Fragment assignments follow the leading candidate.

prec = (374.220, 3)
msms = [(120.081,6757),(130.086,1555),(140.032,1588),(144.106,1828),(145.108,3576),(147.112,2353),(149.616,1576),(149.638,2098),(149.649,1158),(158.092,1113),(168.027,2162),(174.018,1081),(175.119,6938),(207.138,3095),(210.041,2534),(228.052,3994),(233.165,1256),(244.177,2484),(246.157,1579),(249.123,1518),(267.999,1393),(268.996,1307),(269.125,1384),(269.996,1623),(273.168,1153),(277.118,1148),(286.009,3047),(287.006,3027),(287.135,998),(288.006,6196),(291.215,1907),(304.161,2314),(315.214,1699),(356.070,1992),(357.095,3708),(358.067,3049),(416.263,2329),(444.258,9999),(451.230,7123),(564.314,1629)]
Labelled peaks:
y1: 175.119
y2: 304.161
y3: 451.230
y4: 564.314
b1: 244.177
b2: 315.214
b3: 444.258
y1-NH3: 158.092
y2-NH3: 287.135
a3: 416.263
internal FE-CO: 249.123
internal FE: 277.118
Imm-F: 120.081
tag ion: 145.108
First choice: (+144.10)-VAEILFER - secure
PTMs: an iTRAQ 4-plex tag on the N-terminus; Explained intensity: 46%; Backbone bonds with an ion: 7 of 7; Residues the ladder does not order: none

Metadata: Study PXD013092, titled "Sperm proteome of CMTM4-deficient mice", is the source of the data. The analysed material came from Mus musculus. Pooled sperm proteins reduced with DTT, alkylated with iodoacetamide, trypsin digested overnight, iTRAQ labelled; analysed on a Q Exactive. Experimental condition: material: sperm; itraq mix: Cmtm4 knockout and wild type. Enzyme used for proteolysis: trypsin. MS/MS acquired on Q Exactive.